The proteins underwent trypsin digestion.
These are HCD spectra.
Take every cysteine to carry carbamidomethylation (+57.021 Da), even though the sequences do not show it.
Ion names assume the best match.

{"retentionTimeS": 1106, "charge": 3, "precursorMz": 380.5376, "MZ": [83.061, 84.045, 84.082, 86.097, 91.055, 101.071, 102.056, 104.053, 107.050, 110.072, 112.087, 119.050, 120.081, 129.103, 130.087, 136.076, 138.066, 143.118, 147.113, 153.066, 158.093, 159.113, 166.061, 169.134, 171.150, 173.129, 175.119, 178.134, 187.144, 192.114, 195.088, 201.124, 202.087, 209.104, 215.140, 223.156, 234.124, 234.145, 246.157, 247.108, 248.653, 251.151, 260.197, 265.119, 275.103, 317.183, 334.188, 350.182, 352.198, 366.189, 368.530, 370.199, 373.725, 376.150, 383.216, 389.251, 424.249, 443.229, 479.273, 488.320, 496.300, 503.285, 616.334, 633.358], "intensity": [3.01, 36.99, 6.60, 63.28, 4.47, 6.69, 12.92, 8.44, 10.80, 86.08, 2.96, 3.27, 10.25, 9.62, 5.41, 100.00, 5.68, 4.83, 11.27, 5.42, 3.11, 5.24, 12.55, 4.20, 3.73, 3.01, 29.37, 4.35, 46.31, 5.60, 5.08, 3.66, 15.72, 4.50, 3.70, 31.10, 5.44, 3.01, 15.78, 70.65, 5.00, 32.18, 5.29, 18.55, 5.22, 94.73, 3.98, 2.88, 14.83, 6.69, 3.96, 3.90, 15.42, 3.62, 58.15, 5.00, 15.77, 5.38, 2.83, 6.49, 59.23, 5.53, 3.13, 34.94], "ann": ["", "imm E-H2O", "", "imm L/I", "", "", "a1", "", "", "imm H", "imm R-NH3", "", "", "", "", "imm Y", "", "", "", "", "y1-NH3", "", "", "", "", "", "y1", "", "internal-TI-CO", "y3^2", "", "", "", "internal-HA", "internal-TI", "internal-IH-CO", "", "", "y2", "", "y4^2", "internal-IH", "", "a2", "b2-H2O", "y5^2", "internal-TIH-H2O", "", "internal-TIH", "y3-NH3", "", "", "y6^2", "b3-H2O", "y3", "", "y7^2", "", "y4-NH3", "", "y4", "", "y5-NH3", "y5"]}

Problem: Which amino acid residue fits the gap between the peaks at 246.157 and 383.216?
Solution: The interval measures 137.059 and matches histidine (H), residue mass 137.059.

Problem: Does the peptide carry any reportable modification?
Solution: No, none to report.

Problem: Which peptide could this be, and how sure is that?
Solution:
- EYTIHIHAR 0.99

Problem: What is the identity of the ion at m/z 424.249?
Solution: That's y7^2 at m/z 424.249, in other words the last 7 residues (TIHIHAR), charge 2+.